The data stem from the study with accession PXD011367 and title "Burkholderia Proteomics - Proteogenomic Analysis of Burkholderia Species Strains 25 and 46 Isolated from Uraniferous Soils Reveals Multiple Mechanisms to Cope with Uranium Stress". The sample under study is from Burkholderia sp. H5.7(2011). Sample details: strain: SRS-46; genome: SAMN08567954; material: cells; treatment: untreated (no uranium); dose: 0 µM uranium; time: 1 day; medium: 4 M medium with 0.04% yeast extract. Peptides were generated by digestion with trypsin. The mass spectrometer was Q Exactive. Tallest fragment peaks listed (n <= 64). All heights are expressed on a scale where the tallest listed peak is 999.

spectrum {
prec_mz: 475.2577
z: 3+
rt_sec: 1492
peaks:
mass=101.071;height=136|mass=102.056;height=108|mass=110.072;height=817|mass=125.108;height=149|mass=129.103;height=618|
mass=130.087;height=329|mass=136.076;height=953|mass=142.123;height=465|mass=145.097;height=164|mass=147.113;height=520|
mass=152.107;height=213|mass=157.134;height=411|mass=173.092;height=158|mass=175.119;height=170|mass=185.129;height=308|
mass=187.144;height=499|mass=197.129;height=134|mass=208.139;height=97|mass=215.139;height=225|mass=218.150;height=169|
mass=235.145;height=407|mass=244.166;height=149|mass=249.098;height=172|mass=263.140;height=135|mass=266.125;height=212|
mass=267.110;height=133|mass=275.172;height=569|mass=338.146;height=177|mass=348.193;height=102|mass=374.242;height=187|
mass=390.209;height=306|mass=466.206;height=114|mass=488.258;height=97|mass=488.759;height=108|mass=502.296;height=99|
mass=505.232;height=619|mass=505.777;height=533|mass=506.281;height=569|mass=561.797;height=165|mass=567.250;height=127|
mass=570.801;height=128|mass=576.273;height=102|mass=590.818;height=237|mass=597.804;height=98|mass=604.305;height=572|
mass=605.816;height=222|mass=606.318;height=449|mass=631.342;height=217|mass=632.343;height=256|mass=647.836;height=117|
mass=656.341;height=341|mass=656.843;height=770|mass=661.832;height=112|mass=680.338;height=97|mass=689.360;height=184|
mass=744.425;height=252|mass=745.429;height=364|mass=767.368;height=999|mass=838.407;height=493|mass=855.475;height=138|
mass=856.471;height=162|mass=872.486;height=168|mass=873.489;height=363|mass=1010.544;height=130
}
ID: LTAEHQIEQVGAK (confident)
Modifications: none | Chemical formula: C61H102N18O21 | Calculated mass: 1422.7467 Da | Order not fixed by the main ion series: L1-T2, A3-H5
Fragment assignments:
101.071 imm Q
102.056 imm E
110.072 imm H
129.103 y1-H2O
130.087 y1-NH3
147.113 y1
187.144 a2
197.129 b2-H2O
215.139 b2
218.150 y2
275.172 y3
338.146 AEH internal
374.242 y4
466.206 AEHQ internal
502.296 y5
631.342 y6
680.338 b6
744.425 y7
872.486 y8
Likely co-fragmented peptide: LAYVDQSR (2+, m/z 476.25): y1 175.119, b2 185.129, b3 348.193, y3 390.209, y5 604.305, y6 767.368, y7 838.407